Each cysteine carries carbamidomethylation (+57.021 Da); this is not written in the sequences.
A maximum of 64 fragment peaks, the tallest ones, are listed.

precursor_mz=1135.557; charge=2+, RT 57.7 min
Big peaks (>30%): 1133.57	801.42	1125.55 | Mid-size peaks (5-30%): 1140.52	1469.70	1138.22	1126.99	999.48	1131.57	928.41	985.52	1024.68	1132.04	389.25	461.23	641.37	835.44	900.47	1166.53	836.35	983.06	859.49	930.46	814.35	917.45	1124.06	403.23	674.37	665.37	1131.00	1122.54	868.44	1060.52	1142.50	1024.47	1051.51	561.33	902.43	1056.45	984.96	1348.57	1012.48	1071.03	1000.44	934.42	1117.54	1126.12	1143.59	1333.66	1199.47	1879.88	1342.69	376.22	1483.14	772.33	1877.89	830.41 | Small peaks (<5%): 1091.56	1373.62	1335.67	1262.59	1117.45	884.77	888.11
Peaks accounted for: 389.25 y3, 801.42 y6, 930.46 y15^2, 999.48 b9, 1342.69 y11, 1469.70 b13
Possible sequences:
1. PLAELM(ox)QEANQEVPEWLTR, 0.50

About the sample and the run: The sample derives from Arabidopsis thaliana. Sample conditions: extract: IgG bead affinity purification, in-gel tryptic digest. Digested with trypsin. Acquired on maXis.